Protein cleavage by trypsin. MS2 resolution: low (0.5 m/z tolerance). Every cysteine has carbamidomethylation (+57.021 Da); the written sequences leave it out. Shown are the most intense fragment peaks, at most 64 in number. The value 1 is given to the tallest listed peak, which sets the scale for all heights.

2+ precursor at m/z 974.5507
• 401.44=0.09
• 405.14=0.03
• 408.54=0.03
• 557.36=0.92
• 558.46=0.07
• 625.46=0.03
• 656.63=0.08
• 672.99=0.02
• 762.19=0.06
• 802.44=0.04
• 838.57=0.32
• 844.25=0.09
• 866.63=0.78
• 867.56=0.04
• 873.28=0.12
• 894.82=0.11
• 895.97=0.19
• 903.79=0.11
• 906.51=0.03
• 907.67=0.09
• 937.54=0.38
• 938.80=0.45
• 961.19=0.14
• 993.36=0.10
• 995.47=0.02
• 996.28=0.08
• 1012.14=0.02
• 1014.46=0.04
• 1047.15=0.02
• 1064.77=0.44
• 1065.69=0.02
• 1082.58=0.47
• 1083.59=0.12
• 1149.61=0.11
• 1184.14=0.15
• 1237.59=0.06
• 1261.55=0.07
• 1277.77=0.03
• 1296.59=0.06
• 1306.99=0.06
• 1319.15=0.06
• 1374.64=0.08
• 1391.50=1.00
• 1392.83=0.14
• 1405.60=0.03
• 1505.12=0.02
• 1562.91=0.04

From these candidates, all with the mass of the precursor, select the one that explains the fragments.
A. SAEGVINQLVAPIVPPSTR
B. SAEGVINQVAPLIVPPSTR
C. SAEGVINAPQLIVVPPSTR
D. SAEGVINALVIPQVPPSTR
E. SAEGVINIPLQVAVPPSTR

Option A.

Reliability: 0.99
Annotation: {"557.36": "y5 or b6", "802.44": "y15²⁺", "866.63": "y8", "867.56": "y8 13C", "895.97": "y17²⁺", "937.54": "y9", "993.36": "b10-H2O", "1082.58": "b11", "1083.59": "b11 13C", "1149.61": "y11", "1277.77": "y12", "1391.50": "y13 or b14"}